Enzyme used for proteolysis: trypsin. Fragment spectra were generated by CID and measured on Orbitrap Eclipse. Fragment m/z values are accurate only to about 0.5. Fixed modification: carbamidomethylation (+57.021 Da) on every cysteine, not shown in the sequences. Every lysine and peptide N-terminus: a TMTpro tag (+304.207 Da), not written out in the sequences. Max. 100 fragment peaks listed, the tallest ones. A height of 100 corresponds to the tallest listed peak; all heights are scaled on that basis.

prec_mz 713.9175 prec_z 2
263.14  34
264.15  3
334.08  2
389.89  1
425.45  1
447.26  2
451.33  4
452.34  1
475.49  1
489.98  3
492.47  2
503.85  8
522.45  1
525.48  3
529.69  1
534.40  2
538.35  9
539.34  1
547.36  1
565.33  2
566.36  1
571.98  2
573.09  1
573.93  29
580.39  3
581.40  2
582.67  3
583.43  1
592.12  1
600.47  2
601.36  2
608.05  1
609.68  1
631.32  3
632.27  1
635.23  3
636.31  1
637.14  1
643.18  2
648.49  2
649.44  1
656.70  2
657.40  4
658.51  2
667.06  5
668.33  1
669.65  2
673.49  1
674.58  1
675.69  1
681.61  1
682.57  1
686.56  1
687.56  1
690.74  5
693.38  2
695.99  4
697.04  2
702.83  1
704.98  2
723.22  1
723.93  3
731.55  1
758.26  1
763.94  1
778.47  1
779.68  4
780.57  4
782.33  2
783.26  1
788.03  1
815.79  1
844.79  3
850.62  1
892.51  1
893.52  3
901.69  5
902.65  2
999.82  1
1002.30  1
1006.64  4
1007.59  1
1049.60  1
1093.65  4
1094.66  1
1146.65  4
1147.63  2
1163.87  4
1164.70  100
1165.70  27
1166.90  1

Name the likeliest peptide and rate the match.
IFTLNLSAPF - confident

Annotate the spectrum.
b8	1164.70
y2	263.14
b8 13C	1165.70
b7	1093.65
b6	1006.64
b8-H2O	1146.65
b5	893.52
y6-NH3	631.32
p-H2O++	704.98
y5	534.40
b6 13C	1007.59
b7 13C	1094.66